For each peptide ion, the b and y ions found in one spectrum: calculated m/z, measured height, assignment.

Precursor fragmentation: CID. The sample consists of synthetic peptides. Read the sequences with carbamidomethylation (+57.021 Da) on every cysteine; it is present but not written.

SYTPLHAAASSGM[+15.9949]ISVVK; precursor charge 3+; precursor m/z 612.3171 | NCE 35
246.181 : 5 "y2"
251.103 : 12 "b2"
273.186 : 1 "y5(2+)"
345.250 : 6 "y3"
346.704 : 2 "y6(2+)"
350.177 : 1 "b6(2+)"
352.150 : 10 "b3"
375.215 : 4 "y7(2+)"
418.731 : 8 "y8(2+)"
421.214 : 4 "b8(2+)"
432.282 : 12 "y4"
449.203 : 3 "b4"
456.732 : 6 "b9(2+)"
462.247 : 13 "y9(2+)"
497.766 : 5 "y10(2+)"
500.248 : 5 "b10(2+)"
533.284 : 3 "y11(2+)"
543.764 : 5 "b11(2+)"
545.366 : 9 "y5"
562.287 : 3 "b5"
572.275 : 6 "b12(2+)"
645.793 : 5 "b13(2+)"
692.401 : 7 "y6"
699.346 : 2 "b6"
702.335 : 9 "b14(2+)"
742.401 : 48 "y15(2+)"
745.851 : 5 "b15(2+)"
749.423 : 22 "y7"
770.383 : 3 "b7"
792.924 : 100 "y16(2+)"
795.385 : 9 "b16(2+)"
836.455 : 32 "y8"
841.420 : 4 "b8"
844.919 : 20 "b17(2+)"
874.456 : 1 "y17(2+)"
912.457 : 6 "b9"
923.487 : 10 "y9"
994.524 : 4 "y10"
999.489 : 3 "b10"
1065.561 : 1 "y11"
1086.521 : 1 "b11"
1273.657 : 1 "y13"

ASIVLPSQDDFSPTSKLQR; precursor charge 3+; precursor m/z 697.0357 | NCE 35
272.160 : 1 "b3"
303.178 : 1 "y2"
316.198 : 1 "y5(2+)"
371.229 : 5 "b4"
416.262 : 1 "y3"
458.764 : 1 "y8(2+)"
484.313 : 8 "b5"
532.298 : 1 "y9(2+)"
544.357 : 1 "y4"
581.366 : 1 "b6"
589.812 : 1 "y10(2+)"
631.389 : 1 "y5"
647.325 : 1 "y11(2+)"
668.398 : 2 "b7"
711.355 : 1 "y12(2+)"
754.871 : 1 "y13(2+)"
796.456 : 1 "b8"
803.397 : 100 "y14(2+)"
829.489 : 1 "y7"
837.423 : 1 "b16(2+)"
859.939 : 43 "y15(2+)"
909.473 : 35 "y16(2+)"
911.483 : 1 "b9"
916.521 : 1 "y8"
957.994 : 1 "b18(2+)"
1009.531 : 1 "y18(2+)"
1026.510 : 1 "b10"
1063.589 : 1 "y9"
1173.579 : 1 "b11"
1178.616 : 1 "y10"
1545.743 : 1 "b15"

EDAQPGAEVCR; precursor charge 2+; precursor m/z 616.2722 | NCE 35
175.119 : 1 "y1"
245.077 : 1 "b2"
316.114 : 3 "b3"
335.150 : 3 "y2"
346.163 : 1 "y6(2+)"
394.690 : 8 "y7(2+)"
434.218 : 4 "y3"
444.173 : 16 "b4"
458.719 : 2 "y8(2+)"
494.237 : 2 "y9(2+)"
541.225 : 1 "b5"
551.751 : 1 "y10(2+)"
563.261 : 12 "y4"
598.247 : 5 "b6"
634.298 : 2 "y5"
669.284 : 3 "b7"
691.319 : 3 "y6"
788.372 : 100 "y7"
798.326 : 1 "b8"
897.395 : 1 "b9"
916.431 : 2 "y8"
987.468 : 1 "y9"
1057.426 : 1 "b10"
1102.495 : 1 "y10"

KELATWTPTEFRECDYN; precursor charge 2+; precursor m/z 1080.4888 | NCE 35
371.229 : 2 "b3"
411.151 : 1 "y3"
442.266 : 6 "b4"
464.250 : 1 "b8(2+)"
543.314 : 6 "b5"
571.182 : 1 "y4"
579.295 : 1 "b10(2+)"
617.246 : 1 "y9(2+)"
665.772 : 2 "y10(2+)"
700.224 : 1 "y5"
716.296 : 1 "y11(2+)"
729.393 : 19 "b6"
730.880 : 2 "b12(2+)"
795.402 : 6 "b13(2+)"
809.336 : 1 "y12(2+)"
830.441 : 31 "b7"
856.325 : 6 "y6"
875.417 : 6 "b14(2+)"
895.378 : 1 "y14(2+)"
927.493 : 1 "b8"
932.930 : 100 "b15(2+)"
951.920 : 2 "y15(2+)"
1003.394 : 20 "y7"
1014.462 : 31 "b16(2+)"
1016.441 : 8 "y16(2+)"
1028.541 : 3 "b9"
1132.436 : 4 "y8"
1157.584 : 13 "b10"
1233.484 : 4 "y9"
1304.652 : 3 "b11"
1330.537 : 83 "y10"
1431.584 : 43 "y11"
1460.753 : 4 "b12"
1589.796 : 2 "b13"
1617.664 : 15 "y12"
1718.712 : 11 "y13"
1749.827 : 1 "b14"
1789.749 : 4 "y14"
1864.853 : 1 "b15"
1902.833 : 3 "y15"

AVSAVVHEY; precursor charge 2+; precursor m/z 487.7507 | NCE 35
171.113 : 17 "b2"
182.081 : 2 "y1"
258.145 : 6 "b3"
274.129 : 1 "y4(2+)"
311.124 : 13 "y2"
323.663 : 1 "y5(2+)"
329.182 : 8 "b4"
332.692 : 1 "b7(2+)"
359.182 : 1 "y6(2+)"
397.214 : 1 "b8(2+)"
402.698 : 14 "y7(2+)"
428.250 : 23 "b5"
448.183 : 17 "y3"
452.232 : 2 "y8(2+)"
527.319 : 10 "b6"
547.251 : 42 "y4"
646.320 : 22 "y5"
664.378 : 7 "b7"
717.357 : 10 "y6"
793.420 : 5 "b8"
804.389 : 100 "y7"
903.457 : 1 "y8"

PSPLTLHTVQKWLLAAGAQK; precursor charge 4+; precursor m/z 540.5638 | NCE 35
185.092 : 49 "b2"
202.119 : 1 "y4(2+)"
237.637 : 2 "y5(2+)"
273.156 : 5 "y6(2+)"
275.171 : 4 "y2"
282.145 : 1 "b3"
329.698 : 6 "y7(2+)"
346.208 : 5 "y3"
362.554 : 2 "y10(3+)"
373.713 : 17 "b7(2+)"
386.240 : 4 "y8(2+)"
395.229 : 8 "b4"
401.568 : 3 "b11(3+)"
403.230 : 47 "y4"
405.240 : 2 "y11(3+)"
424.237 : 10 "b8(2+)"
438.263 : 3 "y12(3+)"
463.594 : 19 "b12(3+)"
471.945 : 7 "y13(3+)"
473.771 : 3 "b9(2+)"
474.267 : 62 "y5"
479.279 : 23 "y9(2+)"
501.289 : 50 "b13(3+)"
517.632 : 34 "y14(3+)"
545.304 : 37 "y6"
555.326 : 2 "y15(3+)"
562.663 : 15 "b15(3+)"
586.342 : 15 "b16(3+)"
589.009 : 17 "y16(3+)"
601.848 : 18 "b11(2+)"
605.349 : 8 "b17(3+)"
607.356 : 11 "y11(2+)"
609.361 : 13 "b6"
626.703 : 9 "y17(3+)"
629.028 : 11 "b18(3+)"
656.890 : 20 "y12(2+)"
658.388 : 100 "y7"
671.714 : 10 "b19(3+)"
688.065 : 74 "y19(3+)"
694.888 : 15 "b12(2+)"
707.414 : 77 "y13(2+)"
746.420 : 7 "b7"
751.430 : 34 "b13(2+)"
771.472 : 38 "y8"
775.944 : 22 "y14(2+)"
807.972 : 5 "b14(2+)"
843.490 : 3 "b15(2+)"
847.467 : 3 "b8"
879.009 : 1 "b16(2+)"
883.010 : 9 "y16(2+)"
907.520 : 2 "b17(2+)"
943.038 : 2 "b18(2+)"
946.536 : 2 "b9"
957.552 : 18 "y9"
988.078 : 1 "y18(2+)"
1007.068 : 1 "b19(2+)"
1031.594 : 1 "y19(2+)"
1074.594 : 4 "b10"
1085.647 : 1 "y10"
1202.689 : 1 "b11"
1213.705 : 1 "y11"

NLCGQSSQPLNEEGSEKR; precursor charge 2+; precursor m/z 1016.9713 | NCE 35
303.214 : 3 "y2"
388.165 : 4 "b3"
432.257 : 1 "y3"
519.289 : 2 "y4"
531.265 : 1 "y9(2+)"
573.245 : 4 "b5"
576.310 : 15 "y5"
643.820 : 2 "y11(2+)"
660.277 : 4 "b6"
687.336 : 2 "y12(2+)"
705.353 : 11 "y6"
747.309 : 2 "b7"
794.882 : 1 "y14(2+)"
823.392 : 8 "y15(2+)"
834.395 : 9 "y7"
875.368 : 6 "b8"
903.408 : 28 "y16(2+)"
929.915 : 2 "b17(2+)"
948.438 : 16 "y8"
959.950 : 3 "y17(2+)"
972.420 : 3 "b9"
1061.522 : 4 "y9"
1085.504 : 2 "b10"
1158.575 : 100 "y10"
1199.547 : 2 "b11"
1286.634 : 9 "y11"
1328.590 : 1 "b12"
1373.666 : 11 "y12"
1457.633 : 3 "b13"
1460.698 : 20 "y13"
1588.756 : 1 "y14"
1645.778 : 8 "y15"
1730.729 : 2 "b16"
1805.808 : 1 "y16"
1858.824 : 1 "b17"

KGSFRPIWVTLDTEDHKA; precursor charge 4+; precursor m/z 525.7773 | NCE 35
157.417 : 1 "y4(3+)"
178.108 : 1 "y3(2+)"
186.124 : 2 "b2"
200.431 : 2 "y5(3+)"
218.150 : 4 "y2"
225.131 : 2 "b6(3+)"
234.114 : 1 "y6(3+)"
235.622 : 3 "y4(2+)"
262.826 : 2 "b7(3+)"
272.456 : 2 "y7(3+)"
273.156 : 1 "b3"
288.666 : 4 "b5(2+)"
300.143 : 3 "y5(2+)"
310.151 : 2 "y8(3+)"
324.852 : 1 "b8(3+)"
337.193 : 3 "b6(2+)"
350.667 : 41 "y6(2+)"
355.209 : 11 "y3"
376.856 : 4 "y10(3+)"
391.557 : 4 "b10(3+)"
393.735 : 5 "b7(2+)"
408.180 : 21 "y7(2+)"
420.224 : 4 "b4"
429.252 : 6 "b11(3+)"
464.722 : 30 "y8(2+)"
470.236 : 18 "y4"
476.577 : 10 "y12(3+)"
486.774 : 23 "b8(2+)"
501.277 : 23 "b13(3+)"
536.309 : 17 "b9(2+)"
544.291 : 5 "b14(3+)"
564.780 : 9 "y10(2+)"
576.325 : 8 "b5"
582.633 : 7 "b15(3+)"
586.832 : 27 "b10(2+)"
599.278 : 18 "y5"
643.374 : 24 "b11(2+)"
657.820 : 100 "y11(2+)"
658.002 : 100 "y17(3+)"
671.018 : 41 "b17(3+)"
673.378 : 5 "b6"
700.326 : 18 "y6"
700.888 : 78 "b12(2+)"
714.362 : 9 "y12(2+)"
751.412 : 12 "b13(2+)"
786.462 : 2 "b7"
815.353 : 22 "y7"
873.446 : 5 "b15(2+)"
914.473 : 1 "y15(2+)"
928.437 : 4 "y8"
941.976 : 3 "b16(2+)"
972.541 : 1 "b8"
986.500 : 1 "y17(2+)"
1029.485 : 3 "y9"
1071.610 : 1 "b9"
1128.553 : 1 "y10"
1314.632 : 1 "y11"

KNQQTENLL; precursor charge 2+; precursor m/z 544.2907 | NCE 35
243.145 : 2 "b2"
245.186 : 5 "y2"
359.229 : 5 "y3"
365.180 : 1 "b6(2+)"
371.204 : 5 "b3"
422.201 : 6 "b7(2+)"
478.743 : 100 "b8(2+)"
488.271 : 7 "y4"
499.262 : 12 "b4"
589.319 : 8 "y5"
600.310 : 7 "b5"
717.378 : 4 "y6"
729.353 : 13 "b6"
843.396 : 18 "b7"
845.436 : 3 "y7"
956.480 : 15 "b8"
959.479 : 5 "y8"

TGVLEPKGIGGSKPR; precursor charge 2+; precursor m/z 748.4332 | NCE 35
258.145 : 5 "b3"
272.172 : 3 "y2"
363.213 : 1 "b7(2+)"
371.229 : 3 "b4"
386.227 : 1 "y8(2+)"
400.267 : 1 "y3"
448.266 : 1 "b9(2+)"
450.275 : 2 "y9(2+)"
487.299 : 1 "y4"
498.801 : 19 "y10(2+)"
500.271 : 9 "b5"
505.287 : 1 "b11(2+)"
544.320 : 2 "y5"
563.322 : 3 "y11(2+)"
597.324 : 1 "b6"
601.342 : 17 "y6"
612.851 : 1 "b13(2+)"
619.864 : 7 "y12(2+)"
661.377 : 2 "b14(2+)"
669.399 : 5 "y13(2+)"
697.909 : 4 "y14(2+)"
714.426 : 4 "y7"
725.419 : 7 "b7"
771.447 : 19 "y8"
782.441 : 1 "b8"
895.525 : 5 "b9"
899.542 : 4 "y9"
952.546 : 1 "b10"
996.595 : 100 "y10"
1009.568 : 1 "b11"
1096.600 : 1 "b12"
1125.637 : 12 "y11"
1224.695 : 3 "b13"
1238.722 : 3 "y12"
1321.747 : 1 "b14"
1337.790 : 1 "y13"

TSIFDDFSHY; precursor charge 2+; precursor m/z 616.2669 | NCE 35
182.081 : 1 "y1"
189.087 : 5 "b2"
302.171 : 11 "b3"
319.140 : 4 "y2"
406.172 : 7 "y3"
449.239 : 8 "b4"
465.685 : 1 "y7(2+)"
522.227 : 40 "y8(2+)"
525.730 : 10 "b9(2+)"
553.241 : 11 "y4"
564.266 : 7 "b5"
565.743 : 4 "y9(2+)"
668.267 : 15 "y5"
679.293 : 5 "b6"
783.294 : 46 "y6"
826.362 : 1 "b7"
913.394 : 2 "b8"
930.363 : 100 "y7"
1043.447 : 37 "y8"
1050.453 : 5 "b9"
1130.479 : 2 "y9"

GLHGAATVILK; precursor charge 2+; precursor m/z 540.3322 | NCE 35
171.113 : 1 "b2"
254.137 : 1 "b6(2+)"
260.197 : 4 "y2"
308.172 : 11 "b3"
322.721 : 1 "y6(2+)"
354.195 : 1 "b8(2+)"
358.239 : 1 "y7(2+)"
365.193 : 3 "b4"
373.281 : 2 "y3"
410.737 : 1 "b9(2+)"
436.230 : 4 "b5"
455.279 : 100 "y9(2+)"
467.279 : 1 "b10(2+)"
472.349 : 1 "y4"
507.267 : 2 "b6"
511.821 : 1 "y10(2+)"
573.397 : 2 "y5"
608.315 : 1 "b7"
644.434 : 6 "y6"
707.383 : 3 "b8"
715.471 : 7 "y7"
772.493 : 38 "y8"
820.468 : 7 "b9"
909.552 : 2 "y9"
933.552 : 4 "b10"
1022.636 : 1 "y10"

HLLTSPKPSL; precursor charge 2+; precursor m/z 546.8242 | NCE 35
219.134 : 4 "y2"
251.150 : 69 "b2"
271.171 : 1 "y5(2+)"
316.187 : 49 "y3"
364.234 : 15 "b3"
365.211 : 2 "y7(2+)"
437.761 : 5 "b8(2+)"
444.282 : 3 "y4"
465.282 : 6 "b4"
478.295 : 1 "y9(2+)"
481.277 : 10 "b9(2+)"
541.334 : 4 "y5"
552.314 : 7 "b5"
628.366 : 12 "y6"
649.367 : 2 "b6"
729.414 : 38 "y7"
777.462 : 44 "b7"
842.498 : 100 "y8"
874.515 : 1 "b8"
955.582 : 15 "y9"
961.547 : 1 "b9"

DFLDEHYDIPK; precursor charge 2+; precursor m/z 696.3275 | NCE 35
244.166 : 38 "y2"
263.103 : 17 "b2"
318.174 : 1 "y5(2+)"
357.250 : 26 "y3"
376.187 : 5 "b3"
379.161 : 1 "b6(2+)"
386.703 : 3 "y6(2+)"
451.224 : 4 "y7(2+)"
460.693 : 1 "b7(2+)"
472.277 : 9 "y4"
491.214 : 6 "b4"
518.206 : 1 "b8(2+)"
574.748 : 1 "b9(2+)"
620.256 : 4 "b5"
623.275 : 2 "b10(2+)"
635.340 : 25 "y5"
757.315 : 15 "b6"
772.399 : 31 "y6"
901.441 : 27 "y7"
920.378 : 16 "b7"
1016.468 : 50 "y8"
1035.405 : 61 "b8"
1129.552 : 16 "y9"
1148.490 : 100 "b9"
1245.542 : 1 "b10"
1276.621 : 1 "y10"